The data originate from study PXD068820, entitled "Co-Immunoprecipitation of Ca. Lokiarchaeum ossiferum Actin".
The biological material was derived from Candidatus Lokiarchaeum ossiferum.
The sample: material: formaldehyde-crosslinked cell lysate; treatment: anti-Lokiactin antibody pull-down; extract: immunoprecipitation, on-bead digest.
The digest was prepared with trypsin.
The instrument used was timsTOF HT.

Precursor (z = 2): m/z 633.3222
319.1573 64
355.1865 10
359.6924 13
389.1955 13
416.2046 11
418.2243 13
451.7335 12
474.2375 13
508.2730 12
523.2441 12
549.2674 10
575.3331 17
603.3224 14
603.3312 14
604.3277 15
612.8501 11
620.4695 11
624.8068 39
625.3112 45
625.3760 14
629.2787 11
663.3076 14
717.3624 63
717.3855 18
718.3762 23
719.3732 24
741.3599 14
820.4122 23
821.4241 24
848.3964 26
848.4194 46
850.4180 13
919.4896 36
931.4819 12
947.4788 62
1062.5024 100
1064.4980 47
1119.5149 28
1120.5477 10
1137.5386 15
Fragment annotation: 319.1573 (y3 +DGK) | 418.2243 (y4 +V) | 549.2674 (y5 +M) | 663.3076 (y6 +N) | 389.1955 (b3 +RMT) | 603.3312 (b5 +TI) | 717.3624 (b6 +N) | 848.4194 (b7 +M) | 947.4788 (b8 +V) | 474.2375 (b8++) | 1062.5024 (b9 +D) | 1119.5149 (b10 +G) | 523.2441 (b9-NH3++) | 575.3331 (a5) | 820.4122 (a7) | 624.8068 (precursor-NH3++) | 625.3112 (precursor-NH3++ M+1)
Rank 1: RMTTINMVDGK, 0.99
Mods: none | Molecular formula: C51H92N16O17S2 | Calculated monoisotopic mass: 1264.6268 Da | Mass error: +2.4 ppm | Cleavages seen: 7 of 10 | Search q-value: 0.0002